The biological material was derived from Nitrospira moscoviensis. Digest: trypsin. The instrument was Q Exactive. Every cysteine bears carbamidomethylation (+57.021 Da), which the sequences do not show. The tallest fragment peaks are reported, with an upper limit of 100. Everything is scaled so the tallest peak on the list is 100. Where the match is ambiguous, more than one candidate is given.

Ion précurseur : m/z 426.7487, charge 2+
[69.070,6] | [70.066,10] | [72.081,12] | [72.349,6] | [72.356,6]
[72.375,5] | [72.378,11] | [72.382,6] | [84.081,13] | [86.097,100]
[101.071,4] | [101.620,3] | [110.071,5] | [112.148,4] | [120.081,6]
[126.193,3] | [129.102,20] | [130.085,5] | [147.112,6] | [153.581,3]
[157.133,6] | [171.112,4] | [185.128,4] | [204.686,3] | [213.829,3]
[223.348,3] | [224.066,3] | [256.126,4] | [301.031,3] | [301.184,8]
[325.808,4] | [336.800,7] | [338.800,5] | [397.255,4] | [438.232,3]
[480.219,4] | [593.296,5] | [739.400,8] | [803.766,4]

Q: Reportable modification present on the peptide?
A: No, nothing to report.

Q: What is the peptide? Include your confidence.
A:
* IGDGIHLK (prob. 98%)

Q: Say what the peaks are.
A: 84.081 -> immonium K-17, 86.097 -> immonium L/I, 110.071 -> immonium H, 129.102 -> y1-18, 130.085 -> y1-17, 147.112 -> y1, 171.112 -> b2, 397.255 -> y3, 438.232 -> b5-18, 593.296 -> b6, 739.400 -> y7

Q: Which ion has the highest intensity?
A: At m/z 86.097 the ion is immonium L/I, which denotes the immonium ion of leucine or isoleucine.

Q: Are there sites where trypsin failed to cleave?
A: Missed cleavages: none.

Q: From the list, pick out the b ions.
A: b2 and b6.